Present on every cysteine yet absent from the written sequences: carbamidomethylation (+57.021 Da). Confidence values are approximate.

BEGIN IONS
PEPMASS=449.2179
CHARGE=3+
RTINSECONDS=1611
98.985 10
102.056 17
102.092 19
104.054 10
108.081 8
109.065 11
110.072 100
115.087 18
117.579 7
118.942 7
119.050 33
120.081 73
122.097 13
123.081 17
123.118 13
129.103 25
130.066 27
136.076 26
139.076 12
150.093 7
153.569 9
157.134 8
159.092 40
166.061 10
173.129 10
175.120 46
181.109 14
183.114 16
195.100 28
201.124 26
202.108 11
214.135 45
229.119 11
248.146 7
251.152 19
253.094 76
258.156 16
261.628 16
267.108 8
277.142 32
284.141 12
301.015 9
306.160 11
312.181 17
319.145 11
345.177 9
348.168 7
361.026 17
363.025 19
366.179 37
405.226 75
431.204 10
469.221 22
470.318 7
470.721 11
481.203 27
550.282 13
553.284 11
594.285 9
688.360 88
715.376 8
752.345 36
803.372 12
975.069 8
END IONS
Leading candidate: LDIHDPWFM(ox)R, probability 0.90
Formula: C62H88N16O16S
Calculated monoisotopic mass: 1344.6285 Da
Mass error: +2.5 ppm
Intensity explained: 45%
Bond coverage: 4 of 9
Protein's organism: Nitrospira moscoviensis
Marked peaks:
104.054  immonium M
110.072  immonium H
120.081  immonium F
159.092  immonium W
175.120  y1
201.124  a2
229.119  b2
258.156  y2-64
366.179  int(DIH)
405.226  y3-64
431.204  int(PWF)
469.221  y3
481.203  int(DIHD)
594.285  b5
688.360  y5-64
752.345  y5

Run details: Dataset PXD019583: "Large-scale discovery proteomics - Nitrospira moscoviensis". Source species: Nitrospira moscoviensis. Experimental condition: strain: M-1; genome: NZ_CP011801.1; material: cells; medium: NOB mineral salts medium with nitrite; setting: membrane bioreactor, steady state; extract: membrane protein fraction (DDM solubilised). Proteins were subjected to digestion with trypsin. Spectrometer: Q Exactive.